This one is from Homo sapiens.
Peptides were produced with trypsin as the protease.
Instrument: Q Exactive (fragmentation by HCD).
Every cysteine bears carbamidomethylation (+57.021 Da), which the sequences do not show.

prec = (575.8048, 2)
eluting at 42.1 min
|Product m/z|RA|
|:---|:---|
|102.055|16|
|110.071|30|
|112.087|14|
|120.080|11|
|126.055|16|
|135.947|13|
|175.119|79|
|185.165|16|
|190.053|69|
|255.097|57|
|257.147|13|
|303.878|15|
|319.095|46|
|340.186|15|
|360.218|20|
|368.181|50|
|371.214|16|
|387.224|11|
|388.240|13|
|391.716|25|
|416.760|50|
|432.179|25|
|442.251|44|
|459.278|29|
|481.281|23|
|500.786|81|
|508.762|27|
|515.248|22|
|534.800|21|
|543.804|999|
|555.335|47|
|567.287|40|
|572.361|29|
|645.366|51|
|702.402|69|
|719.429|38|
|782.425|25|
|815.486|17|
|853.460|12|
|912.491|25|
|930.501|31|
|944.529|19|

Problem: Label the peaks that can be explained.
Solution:
- y1+ +R, 175.119
- y3+ +GR, 388.240
- y4+ +A, 459.278
- y5+ +L, 572.361
- y6+ +F, 719.429
- y6++, 360.218
- y7++ +L, 416.760
- y8++ +E, 481.281
- b1+ +[Acetyl]-M[Oxidation], 190.053
- b2+ +E, 319.095
- b3+ +L, 432.179
- y3-NH3+, 371.214
- y4-NH3+, 442.251
- y5-NH3+, 555.335
- y6-NH3+, 702.402
- y7-NH3+, 815.486
- y8-NH3+, 944.529
- b2-CH4SO+, 255.097
- b3-CH4SO+, 368.181
- b4-CH4SO+, 515.248
- b8-CH4SO+, 912.491
- parent-CH4SO++, 543.804
- parent-NH3++, 567.287
- Imm-E, 102.055
- Imm-R-NH3, 112.087
- Imm-F, 120.080

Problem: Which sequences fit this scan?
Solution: [Acetyl]-M[Oxidation]ELFLAGRR - 99%

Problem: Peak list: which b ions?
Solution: b1, b2 and b3.

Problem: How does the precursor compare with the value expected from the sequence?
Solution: The mass error is -1.2 ppm, as the calculated m/z is 575.8055.